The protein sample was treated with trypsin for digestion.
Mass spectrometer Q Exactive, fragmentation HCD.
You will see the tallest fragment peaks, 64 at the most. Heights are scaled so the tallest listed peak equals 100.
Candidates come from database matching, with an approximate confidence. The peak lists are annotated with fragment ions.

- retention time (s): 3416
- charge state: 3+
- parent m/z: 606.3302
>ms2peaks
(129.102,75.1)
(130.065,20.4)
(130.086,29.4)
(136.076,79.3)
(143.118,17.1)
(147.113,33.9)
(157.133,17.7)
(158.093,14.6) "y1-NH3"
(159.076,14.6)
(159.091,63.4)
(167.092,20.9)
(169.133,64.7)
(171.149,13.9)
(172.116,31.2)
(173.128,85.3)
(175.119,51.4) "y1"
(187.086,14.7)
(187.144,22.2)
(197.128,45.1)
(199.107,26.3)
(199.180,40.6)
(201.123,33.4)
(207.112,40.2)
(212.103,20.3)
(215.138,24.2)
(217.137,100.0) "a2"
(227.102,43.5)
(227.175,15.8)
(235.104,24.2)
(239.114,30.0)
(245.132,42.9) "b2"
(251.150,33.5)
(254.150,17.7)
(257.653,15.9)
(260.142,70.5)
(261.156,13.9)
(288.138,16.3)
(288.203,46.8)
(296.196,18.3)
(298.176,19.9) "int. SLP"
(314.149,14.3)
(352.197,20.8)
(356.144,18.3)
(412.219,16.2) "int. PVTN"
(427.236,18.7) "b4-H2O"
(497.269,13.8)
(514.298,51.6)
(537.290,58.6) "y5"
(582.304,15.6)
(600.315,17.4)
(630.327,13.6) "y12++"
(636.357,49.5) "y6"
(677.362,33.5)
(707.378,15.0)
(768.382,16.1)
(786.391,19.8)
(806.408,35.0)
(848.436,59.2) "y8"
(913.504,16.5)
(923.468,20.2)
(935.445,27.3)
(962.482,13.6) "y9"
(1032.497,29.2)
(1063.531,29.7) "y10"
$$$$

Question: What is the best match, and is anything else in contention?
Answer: MILSLPVTNPDVPHAGR
P(correct): 99%
Looks chimeric with: LHTTFWPEEYPEIR, 3+, precursor 606.63. Ions: 251.150 = b2; 288.203 = y2; 352.197 = b3; 514.298 = y4; 600.315 = b5; 677.362 = y5; 786.391 = b6; 806.408 = y6; 935.445 = y7; 1032.497 = y8